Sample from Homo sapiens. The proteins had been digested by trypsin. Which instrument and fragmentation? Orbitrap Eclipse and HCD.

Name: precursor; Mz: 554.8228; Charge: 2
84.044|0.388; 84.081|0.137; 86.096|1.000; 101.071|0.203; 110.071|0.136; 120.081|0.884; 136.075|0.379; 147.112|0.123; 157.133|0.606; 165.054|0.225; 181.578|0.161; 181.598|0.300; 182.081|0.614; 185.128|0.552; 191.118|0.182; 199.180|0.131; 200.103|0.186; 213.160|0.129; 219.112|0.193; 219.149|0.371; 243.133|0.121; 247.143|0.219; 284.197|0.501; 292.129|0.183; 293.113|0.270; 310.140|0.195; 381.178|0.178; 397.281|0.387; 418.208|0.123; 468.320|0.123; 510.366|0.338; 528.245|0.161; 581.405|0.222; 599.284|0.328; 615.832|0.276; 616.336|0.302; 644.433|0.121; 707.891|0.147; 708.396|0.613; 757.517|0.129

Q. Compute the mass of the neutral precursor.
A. That works out to 1107.631 Da: (m/z − 1.00728) × 2.

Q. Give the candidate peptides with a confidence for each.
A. ALVLIAFAQY (prob. 0.99)

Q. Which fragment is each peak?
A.
| m/z | ion |
|---|---|
| 86.096 | imm. L/I |
| 120.081 | imm. F |
| 182.081 | y(1) |
| 157.133 | a(2) |
| 185.128 | b(2) |
| 284.197 | b(3) |
| 84.044 | imm. Q-NH3 |
| 397.281 | b(4) |
| 136.075 | imm. Y |
| 510.366 | b(5) |
| 599.284 | y(5) |
| 293.113 | y(2)-NH3 |
| 581.405 | b(6) |
| 101.071 | imm. Q |
| 310.140 | y(2) |
| 219.112 | int AF |
| 200.103 | int AQ |
| 292.129 | y(2)-H2O |
| 191.118 | int AF-CO |
| 381.178 | y(3) |
| 528.245 | y(4) |
| 213.160 | int LV |
| 418.208 | int AFAQ |

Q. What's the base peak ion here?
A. Peak at m/z 86.096, assigned imm. L/I: the immonium ion of leucine or isoleucine.

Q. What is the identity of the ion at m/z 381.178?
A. The peak at m/z 381.178 is the ion y(3), which here means the last 3 residues (AQY), charge 1+.

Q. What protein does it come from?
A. Albumin (ALB, P02768), residues 45 to 54.

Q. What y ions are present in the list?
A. y1, y2, y3, y4 and y5.